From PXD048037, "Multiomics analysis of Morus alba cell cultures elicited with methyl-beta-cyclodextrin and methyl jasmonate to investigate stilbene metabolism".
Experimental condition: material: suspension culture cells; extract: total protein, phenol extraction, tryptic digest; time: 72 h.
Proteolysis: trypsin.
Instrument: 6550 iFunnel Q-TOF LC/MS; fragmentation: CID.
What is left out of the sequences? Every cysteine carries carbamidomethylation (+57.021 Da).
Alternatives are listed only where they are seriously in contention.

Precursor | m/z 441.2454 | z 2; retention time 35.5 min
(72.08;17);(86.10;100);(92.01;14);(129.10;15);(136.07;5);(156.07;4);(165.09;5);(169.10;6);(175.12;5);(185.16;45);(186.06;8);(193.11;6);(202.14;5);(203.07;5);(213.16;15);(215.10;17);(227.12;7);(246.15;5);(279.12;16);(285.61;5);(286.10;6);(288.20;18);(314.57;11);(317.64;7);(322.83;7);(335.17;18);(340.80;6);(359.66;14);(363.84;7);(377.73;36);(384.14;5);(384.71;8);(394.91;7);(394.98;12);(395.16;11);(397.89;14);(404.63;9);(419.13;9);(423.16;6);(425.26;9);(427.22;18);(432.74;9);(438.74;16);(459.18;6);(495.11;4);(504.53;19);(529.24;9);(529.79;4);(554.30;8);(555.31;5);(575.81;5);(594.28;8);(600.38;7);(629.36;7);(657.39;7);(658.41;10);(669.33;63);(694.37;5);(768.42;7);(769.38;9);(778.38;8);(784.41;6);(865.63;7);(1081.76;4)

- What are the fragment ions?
  86.10	imm L/I
669.33	y5
185.16	a2
335.17	y5^2
288.20	y2
215.10	internal-VD
72.08	imm V
213.16	b2
425.26	y3
594.28	b5
554.30	y4
384.71	y6^2
175.12	y1

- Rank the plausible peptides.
  * IVDEHLR (0.99)

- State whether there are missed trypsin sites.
  Count: 0.

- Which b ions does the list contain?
  b2 and b5.

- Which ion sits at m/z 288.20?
  The m/z 288.20 peak is y2, meaning the last 2 residues (LR), charge 1+.